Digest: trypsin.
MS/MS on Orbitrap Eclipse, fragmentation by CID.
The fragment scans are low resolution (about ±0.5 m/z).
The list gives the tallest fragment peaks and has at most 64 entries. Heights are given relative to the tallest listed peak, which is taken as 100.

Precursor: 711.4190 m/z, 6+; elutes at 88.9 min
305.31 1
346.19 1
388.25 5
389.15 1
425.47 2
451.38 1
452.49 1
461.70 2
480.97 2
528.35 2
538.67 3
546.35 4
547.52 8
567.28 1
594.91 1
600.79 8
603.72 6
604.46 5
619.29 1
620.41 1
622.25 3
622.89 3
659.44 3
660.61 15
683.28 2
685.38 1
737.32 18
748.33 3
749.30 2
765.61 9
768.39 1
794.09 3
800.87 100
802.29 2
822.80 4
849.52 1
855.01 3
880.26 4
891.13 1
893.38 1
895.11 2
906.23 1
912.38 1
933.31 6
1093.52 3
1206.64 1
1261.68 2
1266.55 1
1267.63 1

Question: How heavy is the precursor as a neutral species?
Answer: In daltons, 4262.470, from (m/z − 1.00728) × 6.

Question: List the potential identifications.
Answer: (tmtpro)-SQVETEDLILK(tmtpro)PGVVHVIDIDRGEEK(tmtpro)K(tmtpro) (0.99)

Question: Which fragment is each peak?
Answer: y16 3+ (800.87), b9 2+ (660.61), b7 2+ (547.52), b11 2+ (933.31), b7 (1093.52), b4 (748.33)

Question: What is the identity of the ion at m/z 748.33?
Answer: m/z: 748.33 | Ion: b4 | Description: the first 4 residues (SQVE), charge 1+

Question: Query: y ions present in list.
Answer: y16.

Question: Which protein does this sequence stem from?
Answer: Aquaporin-4 (Aqp4, P55088), residues 285 to 311.

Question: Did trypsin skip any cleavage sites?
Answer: 2, C-terminal to R22 and K26.